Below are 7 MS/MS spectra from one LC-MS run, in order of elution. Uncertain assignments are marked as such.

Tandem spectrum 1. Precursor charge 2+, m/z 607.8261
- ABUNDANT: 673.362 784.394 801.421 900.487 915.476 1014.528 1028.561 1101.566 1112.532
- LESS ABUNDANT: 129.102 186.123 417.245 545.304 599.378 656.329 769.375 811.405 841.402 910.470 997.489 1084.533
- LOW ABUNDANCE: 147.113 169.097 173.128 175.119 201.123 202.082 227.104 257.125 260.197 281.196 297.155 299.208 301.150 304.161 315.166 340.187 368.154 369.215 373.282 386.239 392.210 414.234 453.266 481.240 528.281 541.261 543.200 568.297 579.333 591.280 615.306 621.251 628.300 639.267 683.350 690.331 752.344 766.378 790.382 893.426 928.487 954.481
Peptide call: LSNVQQQLER [0.99]
Formula: C50H87N17O18; Calculated monoisotopic mass: 1213.6415 Da; Intensity explained: 66%; Neutral mass: 1213.638 Da
Matched peaks:
  801.421 y6
  1101.566 y9
  1014.528 y8
  900.487 y7
  673.362 y5
  784.394 y6-NH3
  1084.533 y9-NH3
  545.304 y4
  656.329 y5-NH3
  417.245 y3
  175.119 y1
  315.166 b3
  528.281 y4-NH3
  414.234 b4
  304.161 y2
  297.155 b3-H2O
  386.239 a4
  202.082 int. SN
  392.210 y6-H2O++
  301.150 int. SNV
  201.123 b2
  173.128 a2
  257.125 int. QQ

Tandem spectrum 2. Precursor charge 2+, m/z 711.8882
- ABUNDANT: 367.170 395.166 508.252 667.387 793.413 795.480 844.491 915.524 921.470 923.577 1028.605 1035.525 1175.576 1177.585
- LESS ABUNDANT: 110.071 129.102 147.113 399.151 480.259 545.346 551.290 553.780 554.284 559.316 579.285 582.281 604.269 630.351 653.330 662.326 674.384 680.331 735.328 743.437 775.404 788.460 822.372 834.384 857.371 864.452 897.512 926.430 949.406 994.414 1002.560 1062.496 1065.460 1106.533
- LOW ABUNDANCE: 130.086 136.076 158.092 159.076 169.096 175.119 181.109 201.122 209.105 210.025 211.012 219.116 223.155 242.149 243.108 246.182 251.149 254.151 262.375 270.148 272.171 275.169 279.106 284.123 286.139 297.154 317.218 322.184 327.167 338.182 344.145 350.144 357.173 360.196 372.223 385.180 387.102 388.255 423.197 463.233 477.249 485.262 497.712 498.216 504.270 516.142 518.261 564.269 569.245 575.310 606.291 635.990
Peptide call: GEAHLATLAGNAAVK [0.99]
Formula: C61H103N19O20; Calculated monoisotopic mass: 1421.7627 Da; Intensity explained: 57%; Neutral mass: 1421.762 Da
Matched peaks:
  915.524 y10
  1028.605 y11
  844.491 y9
  921.470 b10
  1177.585 b13
  395.166 b4
  508.252 b5
  367.170 a4
  793.413 b8
  1035.525 b11
  579.285 b6
  864.452 b9
  630.351 y7
  559.316 y6
  743.437 y8
  680.331 b7
  662.326 b7-H2O
  897.512 y10-H2O
  553.780 b12++
  129.102 y1-H2O
  775.404 b8-H2O
  110.071 H immonium
  551.290 a6
  147.113 y1
  674.384 y14-H2O++
  518.261 b11++
  251.149 int. HL
  388.255 y4
  246.182 y2
  317.218 y3
  322.184 int. AHL
  372.223 y8++
  485.262 y5-NH3
  243.108 int. AGN
  242.149 int. LAG
  223.155 int. HL-CO
  130.086 y1-NH3
  159.076 a2

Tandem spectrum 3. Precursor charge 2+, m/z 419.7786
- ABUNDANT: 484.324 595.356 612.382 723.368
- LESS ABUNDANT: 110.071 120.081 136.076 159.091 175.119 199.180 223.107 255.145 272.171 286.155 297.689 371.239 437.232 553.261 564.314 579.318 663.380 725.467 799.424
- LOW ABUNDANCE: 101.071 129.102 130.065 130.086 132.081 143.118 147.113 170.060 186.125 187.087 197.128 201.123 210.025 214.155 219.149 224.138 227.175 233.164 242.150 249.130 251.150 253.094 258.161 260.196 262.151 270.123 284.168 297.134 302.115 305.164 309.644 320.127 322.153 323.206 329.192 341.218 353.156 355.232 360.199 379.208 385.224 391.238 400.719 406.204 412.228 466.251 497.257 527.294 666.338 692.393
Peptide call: LLQIVPR [0.99]
Formula: C39H71N11O9; Calculated monoisotopic mass: 837.5436 Da; Intensity explained: 51%; Neutral mass: 837.543 Da
Matched peaks:
  612.382 y5
  484.324 y4
  595.356 y5-NH3
  725.467 y6
  371.239 y3
  272.171 y2
  199.180 a2
  255.145 y2-NH3
  175.119 y1
  242.150 int. LQ
  227.175 b2
  355.232 b3
  197.128 int. VP
  214.155 int. LQ-CO
  341.218 int. QIV
  101.071 Q immonium

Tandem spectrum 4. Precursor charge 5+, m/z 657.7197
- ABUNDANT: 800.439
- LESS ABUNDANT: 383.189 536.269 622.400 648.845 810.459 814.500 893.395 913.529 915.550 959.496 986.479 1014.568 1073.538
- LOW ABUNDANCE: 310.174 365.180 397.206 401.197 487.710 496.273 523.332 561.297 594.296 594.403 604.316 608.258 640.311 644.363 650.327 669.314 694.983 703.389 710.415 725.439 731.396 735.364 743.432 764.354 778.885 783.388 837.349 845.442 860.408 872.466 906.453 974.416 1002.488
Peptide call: VRPIGVMGM(ox)LDQGEGDDKLIAVHADDPEYK [0.80]; VRPIGVM(ox)GMLDQGEGDDKLIAVHADDPEYK [0.10]
These differ only in where the modification sits.
Neutral mass: 3283.562 Da
Matched peaks for the leading candidate:
  622.400 b6
  536.269 y4
  810.459 b8
  594.403 a6
  974.416 y8
  523.332 b5
  837.349 y7
  778.885 b15++
  310.174 y2
  487.710 y8++

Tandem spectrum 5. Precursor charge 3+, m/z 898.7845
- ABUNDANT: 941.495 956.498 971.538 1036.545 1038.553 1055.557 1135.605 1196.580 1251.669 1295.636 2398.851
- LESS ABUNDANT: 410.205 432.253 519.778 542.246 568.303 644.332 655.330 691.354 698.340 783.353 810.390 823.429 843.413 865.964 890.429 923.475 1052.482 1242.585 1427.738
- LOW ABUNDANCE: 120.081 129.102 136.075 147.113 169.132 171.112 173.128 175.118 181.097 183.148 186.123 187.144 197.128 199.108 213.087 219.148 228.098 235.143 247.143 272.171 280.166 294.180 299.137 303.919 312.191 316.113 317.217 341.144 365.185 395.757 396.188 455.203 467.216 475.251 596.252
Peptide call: FVYVPDLEGYYVNPPPSLPDSLGR [0.90]
Formula: C127H184N28O37; Calculated monoisotopic mass: 2693.3377 Da; Intensity explained: 32%; Neutral mass: 2693.332 Da
Matched peaks:
  1135.605 y11
  1038.553 y10
  941.495 y9
  568.303 y11++
  519.778 y10++
  644.332 y6
  410.205 b3
  432.253 y4
  247.143 b2
  136.075 Y immonium
  219.148 a2
  120.081 F immonium
  175.118 y1

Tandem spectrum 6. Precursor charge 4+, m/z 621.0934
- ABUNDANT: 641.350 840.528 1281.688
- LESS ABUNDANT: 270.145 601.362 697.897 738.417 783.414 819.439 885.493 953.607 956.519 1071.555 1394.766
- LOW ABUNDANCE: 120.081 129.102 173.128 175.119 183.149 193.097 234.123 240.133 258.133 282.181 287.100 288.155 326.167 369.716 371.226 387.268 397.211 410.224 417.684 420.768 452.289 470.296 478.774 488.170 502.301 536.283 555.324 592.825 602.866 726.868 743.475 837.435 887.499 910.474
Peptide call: LGDNFAIVEKLPIDAFHVDLVR [0.99]
Formula: C115H181N29O32; Calculated monoisotopic mass: 2480.3427 Da; Intensity explained: 63%; Neutral mass: 2480.344 Da
Matched peaks:
  1281.688 y11
  641.350 y11++
  1071.555 y9
  738.417 y6
  885.493 y7
  1394.766 y12
  601.362 y5
  956.519 y8
  697.897 y12++
  502.301 y4
  387.268 y3
  369.716 y6++
  592.825 y10++
  536.283 y9++
  478.774 y8++
  470.296 int. IVEK
  120.081 F immonium
  175.119 y1
  287.100 int. GDN
  371.226 int. EKL

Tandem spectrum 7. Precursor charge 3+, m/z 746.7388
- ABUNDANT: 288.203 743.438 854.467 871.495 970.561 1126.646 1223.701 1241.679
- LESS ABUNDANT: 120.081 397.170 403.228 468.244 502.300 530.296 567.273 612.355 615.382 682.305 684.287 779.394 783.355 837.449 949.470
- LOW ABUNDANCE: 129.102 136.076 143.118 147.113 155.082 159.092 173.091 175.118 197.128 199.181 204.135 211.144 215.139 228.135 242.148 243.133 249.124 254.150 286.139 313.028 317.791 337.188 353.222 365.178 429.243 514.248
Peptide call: ELGDVSTLAEPGVVQQLVDLR [0.99]
Formula: C97H164N26O34; Calculated monoisotopic mass: 2237.1903 Da; Intensity explained: 70%; Neutral mass: 2237.195 Da
Matched peaks:
  1223.701 y11
  970.561 y8
  871.495 y7
  743.438 y6
  288.203 y2
  1126.646 y10
  854.467 y7-NH3
  615.382 y5
  612.355 y11++
  502.300 y4
  403.228 y3
  397.170 b4-H2O
  175.118 y1
  514.248 b5
  254.150 int. PGV
  215.139 a2
  228.135 int. VQ
  155.082 int. PG
  242.148 int. QL
  243.133 b2
  286.139 int. LGD

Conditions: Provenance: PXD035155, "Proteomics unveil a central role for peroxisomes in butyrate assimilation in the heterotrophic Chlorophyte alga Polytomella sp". The sample was prepared from Polytomella sp. SAG 198.80. Sample conditions: strain: SAG 198.80; material: cells; medium: HAP medium with acetate (1 gC/L); time: exponential growth phase. Digestion of the proteins employed trypsin. Measurements were performed with Q Exactive HF as the instrument.